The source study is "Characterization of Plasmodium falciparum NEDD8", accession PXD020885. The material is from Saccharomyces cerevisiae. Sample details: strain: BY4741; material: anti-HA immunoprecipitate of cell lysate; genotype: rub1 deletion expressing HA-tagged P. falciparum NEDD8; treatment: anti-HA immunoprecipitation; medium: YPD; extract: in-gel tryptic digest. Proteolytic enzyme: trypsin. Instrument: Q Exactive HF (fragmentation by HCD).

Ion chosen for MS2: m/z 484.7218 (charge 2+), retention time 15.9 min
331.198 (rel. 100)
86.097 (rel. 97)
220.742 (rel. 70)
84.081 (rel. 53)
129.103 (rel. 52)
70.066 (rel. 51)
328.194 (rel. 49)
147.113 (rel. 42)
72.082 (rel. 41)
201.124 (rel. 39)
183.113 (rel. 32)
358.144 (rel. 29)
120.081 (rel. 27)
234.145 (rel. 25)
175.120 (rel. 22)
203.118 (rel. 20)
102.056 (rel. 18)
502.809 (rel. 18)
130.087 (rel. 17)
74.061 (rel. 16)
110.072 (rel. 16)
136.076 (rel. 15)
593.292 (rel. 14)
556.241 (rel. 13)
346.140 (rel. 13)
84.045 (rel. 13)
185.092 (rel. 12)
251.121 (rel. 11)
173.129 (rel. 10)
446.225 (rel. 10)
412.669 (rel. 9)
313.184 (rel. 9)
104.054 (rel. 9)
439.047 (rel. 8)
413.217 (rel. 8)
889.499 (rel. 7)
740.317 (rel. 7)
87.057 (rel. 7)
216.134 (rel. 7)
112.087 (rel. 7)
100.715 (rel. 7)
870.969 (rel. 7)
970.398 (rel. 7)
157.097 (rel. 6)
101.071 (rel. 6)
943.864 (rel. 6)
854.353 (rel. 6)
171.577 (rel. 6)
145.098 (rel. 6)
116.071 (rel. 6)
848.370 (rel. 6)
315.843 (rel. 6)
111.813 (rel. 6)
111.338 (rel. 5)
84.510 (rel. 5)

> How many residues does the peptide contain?
Residue count: 8.

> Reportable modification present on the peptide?
Yes. Modification entry: oxidation on M3.

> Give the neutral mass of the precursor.
Neutral mass = 2 × (m/z − 1.00728) = 967.429 Da.

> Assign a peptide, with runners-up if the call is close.
EVM[Oxidation]FDPSK - 0.99

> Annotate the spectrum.
y1 at 147.11, y2 at 234.15, y3 at 331.20, y4 at 446.23, y5 at 593.29, y1-H2O at 129.10, y1-NH3 at 130.09, y2-H2O at 216.13, y3-H2O at 313.18, b3-H2O at 358.14, a1 at 102.06, a2 at 201.12, imm(P) at 70.07, imm(V) at 72.08, imm(E-H2O) at 84.05, imm(K-NH3) at 84.08, imm(M) at 104.05, imm(F) at 120.08

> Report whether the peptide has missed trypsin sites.
No missed cleavages.

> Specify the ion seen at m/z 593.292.
m/z 593.292 is assigned as y5, that is, the last 5 residues (FDPSK), charge 1+.